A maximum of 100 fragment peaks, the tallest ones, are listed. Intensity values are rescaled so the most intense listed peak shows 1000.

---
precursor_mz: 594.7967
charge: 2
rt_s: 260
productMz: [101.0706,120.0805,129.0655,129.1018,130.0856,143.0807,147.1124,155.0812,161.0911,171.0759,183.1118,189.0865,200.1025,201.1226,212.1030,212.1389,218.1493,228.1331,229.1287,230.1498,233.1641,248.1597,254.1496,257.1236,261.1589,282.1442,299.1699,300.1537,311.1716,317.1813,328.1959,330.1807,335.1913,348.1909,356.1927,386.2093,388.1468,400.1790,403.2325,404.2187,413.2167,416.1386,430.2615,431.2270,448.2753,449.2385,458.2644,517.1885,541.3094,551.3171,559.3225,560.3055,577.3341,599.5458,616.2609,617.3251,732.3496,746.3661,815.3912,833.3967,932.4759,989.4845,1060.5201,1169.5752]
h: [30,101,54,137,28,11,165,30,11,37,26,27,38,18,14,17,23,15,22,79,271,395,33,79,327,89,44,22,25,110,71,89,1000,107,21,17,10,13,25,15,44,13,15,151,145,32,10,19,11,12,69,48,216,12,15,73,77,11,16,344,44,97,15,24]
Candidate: GAAGVTDGNEVAK (confident, 99%)
Modifications: none | Elemental formula: C48H81N15O20 | Mass error: +0.5 ppm
Fragment matches:
y_1: 147.1124
y_2: 218.1493
y_5: 560.3055
y_6: 617.3251
y_7: 732.3496
y_8: 833.3967
y_10: 989.4845
y_11: 1060.5201
b_2: 129.0655
b_3: 200.1025
b_4: 257.1236
b_5: 356.1927
y_1-H2O: 129.1018
y_1-NH3: 130.0856
y_2-NH3: 201.1226
y_8-H2O: 815.3912
a_2: 101.0706
a_4: 229.1287
a_5: 328.1959
int(AGV): 228.1331
int(EVA-H2O): 282.1442
int(AAGV): 299.1699
int(EVA): 300.1537
int(TDGN): 388.1468
int(GNEV): 400.1790
int(DGNE): 416.1386

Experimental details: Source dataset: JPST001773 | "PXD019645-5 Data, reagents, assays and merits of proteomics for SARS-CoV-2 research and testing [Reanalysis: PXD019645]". The peptides come from proteins digested with trypsin. Instrument used: Orbitrap Fusion Lumos.